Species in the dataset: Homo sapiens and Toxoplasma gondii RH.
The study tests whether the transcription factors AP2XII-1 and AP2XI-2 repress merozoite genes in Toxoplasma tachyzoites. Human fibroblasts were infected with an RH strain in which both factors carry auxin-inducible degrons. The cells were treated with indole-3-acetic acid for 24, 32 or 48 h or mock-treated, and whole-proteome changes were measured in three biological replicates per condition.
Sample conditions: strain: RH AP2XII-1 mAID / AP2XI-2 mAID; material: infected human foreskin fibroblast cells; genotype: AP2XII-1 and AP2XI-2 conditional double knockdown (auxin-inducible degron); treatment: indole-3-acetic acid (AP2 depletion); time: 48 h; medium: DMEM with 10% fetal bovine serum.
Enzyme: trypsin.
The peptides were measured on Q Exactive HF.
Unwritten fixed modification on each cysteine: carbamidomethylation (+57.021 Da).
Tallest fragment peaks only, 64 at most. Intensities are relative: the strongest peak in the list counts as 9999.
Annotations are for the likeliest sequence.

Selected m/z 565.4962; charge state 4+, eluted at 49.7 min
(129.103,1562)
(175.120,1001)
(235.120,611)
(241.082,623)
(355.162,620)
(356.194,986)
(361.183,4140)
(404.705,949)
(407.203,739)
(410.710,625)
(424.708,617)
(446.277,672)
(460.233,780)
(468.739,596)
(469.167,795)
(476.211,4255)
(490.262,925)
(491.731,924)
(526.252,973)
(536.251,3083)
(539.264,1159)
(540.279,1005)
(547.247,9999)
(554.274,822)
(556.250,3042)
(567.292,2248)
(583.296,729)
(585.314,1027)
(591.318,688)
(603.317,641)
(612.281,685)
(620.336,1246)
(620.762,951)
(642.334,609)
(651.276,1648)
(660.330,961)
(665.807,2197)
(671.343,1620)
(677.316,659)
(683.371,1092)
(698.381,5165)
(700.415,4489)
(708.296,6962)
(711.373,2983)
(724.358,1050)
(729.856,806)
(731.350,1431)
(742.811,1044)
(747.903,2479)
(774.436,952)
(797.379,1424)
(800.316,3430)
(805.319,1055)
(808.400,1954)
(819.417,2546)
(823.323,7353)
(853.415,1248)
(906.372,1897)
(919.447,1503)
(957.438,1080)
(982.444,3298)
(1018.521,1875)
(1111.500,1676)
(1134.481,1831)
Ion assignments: y_1 175.120, y_3 361.183, y_4 476.211, b_8 2+ 491.731, y_5 547.247, b_9 2+ 556.250, b_5-H2O 591.318, b_10 2+ 620.762, y_6 660.330, b_6 724.358, b_12 2+ 742.811, b_13 2+ 800.316, b_7 853.415, b_8 982.444, b_9 1111.500
Top candidate: HLKTEDEEEEEDDLADGER
Probability correct: 99%
Lower-ranked matches: nothing close
Neutral mass: 2257.956 Da
Further peaks fit a co-eluting peptide: VAKPVVEM[+15.9949]DGDEMTR, 3+, precursor 564.94. Ions: y_4 536.251, y_5 651.276, y_6 708.296, y_7 823.323